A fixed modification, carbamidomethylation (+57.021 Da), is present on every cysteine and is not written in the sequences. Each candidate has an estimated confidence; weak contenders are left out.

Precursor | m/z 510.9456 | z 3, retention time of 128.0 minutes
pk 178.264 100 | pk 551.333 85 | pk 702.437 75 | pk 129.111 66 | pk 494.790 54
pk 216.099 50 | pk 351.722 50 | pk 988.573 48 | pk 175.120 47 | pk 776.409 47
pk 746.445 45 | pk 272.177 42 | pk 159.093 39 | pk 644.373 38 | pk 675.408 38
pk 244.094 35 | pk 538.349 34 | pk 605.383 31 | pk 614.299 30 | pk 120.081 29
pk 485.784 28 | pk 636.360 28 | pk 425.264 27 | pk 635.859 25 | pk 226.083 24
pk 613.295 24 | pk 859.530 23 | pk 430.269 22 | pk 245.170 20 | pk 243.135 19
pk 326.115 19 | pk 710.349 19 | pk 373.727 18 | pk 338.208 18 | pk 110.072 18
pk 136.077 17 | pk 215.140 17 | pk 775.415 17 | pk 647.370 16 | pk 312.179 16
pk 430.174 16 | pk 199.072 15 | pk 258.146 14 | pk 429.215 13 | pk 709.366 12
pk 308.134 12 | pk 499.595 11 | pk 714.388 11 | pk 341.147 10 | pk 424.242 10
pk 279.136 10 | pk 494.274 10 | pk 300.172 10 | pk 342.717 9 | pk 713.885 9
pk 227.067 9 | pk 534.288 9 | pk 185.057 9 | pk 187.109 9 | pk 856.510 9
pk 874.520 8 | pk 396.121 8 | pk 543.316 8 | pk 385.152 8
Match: NEWIEIAHLIHR (firm)
Molecular formula: C70H107N21O18 | Calculated monoisotopic mass: 1529.8103 Da | Precursor error: +3.0 ppm | Share of listed intensity explained: 54% | Species: Rhizobium etli | Measured neutral mass: 1529.815 Da | Order not fixed by the main ion series: N1-E2
Peak identities:
551.333 → y9(2+)
494.790 → y8(2+)
216.099 → a2
988.573 → y8
175.120 → y1
746.445 → y6
272.177 → internal-WI-CO
159.093 → immonium W
644.373 → y10(2+)
675.408 → y5
244.094 → b2
538.349 → y4
485.784 → y8-H2O(2+)
636.360 → y10-NH3(2+)+i
425.264 → y3
635.859 → y10-NH3(2+)
226.083 → b2-H2O
859.530 → y7
430.269 → y7(2+)
243.135 → internal-IE
373.727 → y6(2+)
338.208 → y5(2+)
110.072 → immonium H
215.140 → internal-IE-CO
312.179 → y2
430.174 → b3
429.215 → internal-EWI
300.172 → internal-WI
227.067 → b2-NH3

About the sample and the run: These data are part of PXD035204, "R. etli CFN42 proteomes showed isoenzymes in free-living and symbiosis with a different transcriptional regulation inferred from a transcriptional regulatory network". The sample originates from Rhizobium etli CFN 42. The sample: strain: CFN42; material: bacteroids from root nodules; setting: symbiosis with Phaseolus vulgaris; time: 18 days post-inoculation. Digestion was done with trypsin. Acquired on LTQ with HCD.